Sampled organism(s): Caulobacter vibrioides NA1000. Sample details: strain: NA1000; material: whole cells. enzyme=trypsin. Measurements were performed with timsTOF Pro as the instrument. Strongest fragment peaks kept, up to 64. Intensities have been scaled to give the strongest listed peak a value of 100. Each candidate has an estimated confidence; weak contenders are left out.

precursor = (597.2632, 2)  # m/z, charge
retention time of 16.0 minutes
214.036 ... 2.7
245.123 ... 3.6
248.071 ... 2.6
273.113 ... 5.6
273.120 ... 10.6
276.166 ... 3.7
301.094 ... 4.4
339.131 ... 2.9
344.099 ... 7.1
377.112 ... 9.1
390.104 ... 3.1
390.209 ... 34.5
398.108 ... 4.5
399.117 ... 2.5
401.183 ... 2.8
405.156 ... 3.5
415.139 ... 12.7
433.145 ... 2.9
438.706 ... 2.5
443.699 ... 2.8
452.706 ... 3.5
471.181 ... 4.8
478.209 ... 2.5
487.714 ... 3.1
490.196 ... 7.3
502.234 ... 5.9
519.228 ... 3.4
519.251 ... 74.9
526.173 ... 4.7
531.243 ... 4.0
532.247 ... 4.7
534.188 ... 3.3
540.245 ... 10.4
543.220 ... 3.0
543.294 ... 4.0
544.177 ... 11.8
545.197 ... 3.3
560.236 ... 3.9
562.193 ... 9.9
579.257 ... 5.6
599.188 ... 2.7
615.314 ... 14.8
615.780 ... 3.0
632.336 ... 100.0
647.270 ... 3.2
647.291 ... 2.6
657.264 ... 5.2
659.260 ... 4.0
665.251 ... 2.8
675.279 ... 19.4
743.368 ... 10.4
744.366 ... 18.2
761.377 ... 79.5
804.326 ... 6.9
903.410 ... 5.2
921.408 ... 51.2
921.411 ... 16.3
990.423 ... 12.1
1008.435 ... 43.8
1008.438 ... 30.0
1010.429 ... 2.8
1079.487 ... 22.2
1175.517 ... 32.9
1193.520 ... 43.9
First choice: GGASC(+57.02)EIENTR
P(correct): 0.99
Theoretical neutral mass: 1192.5143 Da | Matched intensity: 69% | Bonds covered: 8 of 10 | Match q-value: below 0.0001 | Species: Caulobacter vibrioides
Interpreted peaks:
245.123: a4
248.071: int(SC(+57.02))
273.120: b4
276.166: y2
377.112: int(SC(+57.02)E)
390.209: y3
405.156: a5
415.139: b5-H2O
433.145: b5
490.196: int(SC(+57.02)EI)
502.234: y4-NH3
519.251: y4
531.243: y9-H2O++
540.245: y9++
544.177: b6-H2O
560.236: y10-NH3++
562.193: b6
615.314: y5-NH3
632.336: y5
657.264: b7-H2O
675.279: b7
743.368: y6-H2O
761.377: y6
804.326: b8
903.410: y7-H2O
921.411: y7
990.423: y8-H2O
1008.438: y8
1079.487: y9
1193.520: precursor